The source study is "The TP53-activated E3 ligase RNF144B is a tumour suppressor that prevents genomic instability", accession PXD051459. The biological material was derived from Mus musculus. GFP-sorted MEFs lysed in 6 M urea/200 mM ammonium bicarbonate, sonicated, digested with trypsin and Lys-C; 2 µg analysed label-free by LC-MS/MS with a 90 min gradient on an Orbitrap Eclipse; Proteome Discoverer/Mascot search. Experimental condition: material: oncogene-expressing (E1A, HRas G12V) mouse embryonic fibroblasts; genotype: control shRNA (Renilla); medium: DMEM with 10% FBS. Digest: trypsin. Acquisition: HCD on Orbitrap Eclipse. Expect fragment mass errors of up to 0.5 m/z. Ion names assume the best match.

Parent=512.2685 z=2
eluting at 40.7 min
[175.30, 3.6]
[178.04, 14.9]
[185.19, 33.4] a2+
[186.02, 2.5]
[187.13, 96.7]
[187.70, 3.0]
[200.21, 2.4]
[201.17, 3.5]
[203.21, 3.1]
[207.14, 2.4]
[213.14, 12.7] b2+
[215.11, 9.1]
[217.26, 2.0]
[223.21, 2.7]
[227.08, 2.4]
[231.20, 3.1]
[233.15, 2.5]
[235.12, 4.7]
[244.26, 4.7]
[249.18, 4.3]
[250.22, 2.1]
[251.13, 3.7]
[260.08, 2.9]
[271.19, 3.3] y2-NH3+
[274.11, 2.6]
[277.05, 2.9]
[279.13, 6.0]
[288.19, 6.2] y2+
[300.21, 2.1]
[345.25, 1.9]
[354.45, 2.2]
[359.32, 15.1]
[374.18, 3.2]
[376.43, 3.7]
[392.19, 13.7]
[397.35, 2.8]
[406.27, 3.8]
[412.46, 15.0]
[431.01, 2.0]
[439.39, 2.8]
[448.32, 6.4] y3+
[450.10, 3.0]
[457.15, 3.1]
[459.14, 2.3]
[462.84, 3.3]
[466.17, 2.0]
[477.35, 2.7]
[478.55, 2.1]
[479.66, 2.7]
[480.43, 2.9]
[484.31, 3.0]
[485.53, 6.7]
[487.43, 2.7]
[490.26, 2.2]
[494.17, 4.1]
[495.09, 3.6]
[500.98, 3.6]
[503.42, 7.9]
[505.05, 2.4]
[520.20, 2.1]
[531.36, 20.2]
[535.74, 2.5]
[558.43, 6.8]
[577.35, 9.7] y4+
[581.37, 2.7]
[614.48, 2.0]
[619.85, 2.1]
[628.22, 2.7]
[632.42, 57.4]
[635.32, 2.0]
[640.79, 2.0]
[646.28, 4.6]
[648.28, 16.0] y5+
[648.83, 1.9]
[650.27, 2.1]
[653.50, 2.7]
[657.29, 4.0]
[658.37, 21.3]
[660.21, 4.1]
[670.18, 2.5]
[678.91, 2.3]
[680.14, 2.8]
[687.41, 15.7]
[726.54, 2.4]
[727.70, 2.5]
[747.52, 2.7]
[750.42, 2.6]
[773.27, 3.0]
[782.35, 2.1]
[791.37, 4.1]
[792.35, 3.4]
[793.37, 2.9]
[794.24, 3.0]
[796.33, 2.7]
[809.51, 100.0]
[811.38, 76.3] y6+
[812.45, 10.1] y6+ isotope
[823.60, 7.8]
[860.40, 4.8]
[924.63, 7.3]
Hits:
- VIYAEC[Carbamidomethyl]LR (99%)
Modifications: carbamidomethylation on C6
Formula: C45H74N12O13S
Calculated monoisotopic mass: 1022.5219 Da
Mass error: +0.5 ppm
Cleavages seen: 5 of 7
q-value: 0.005
Protein's organism: Mus musculus
Neutral mass: 1022.522 Da
Order taken from the database: V1-I2, L7-R8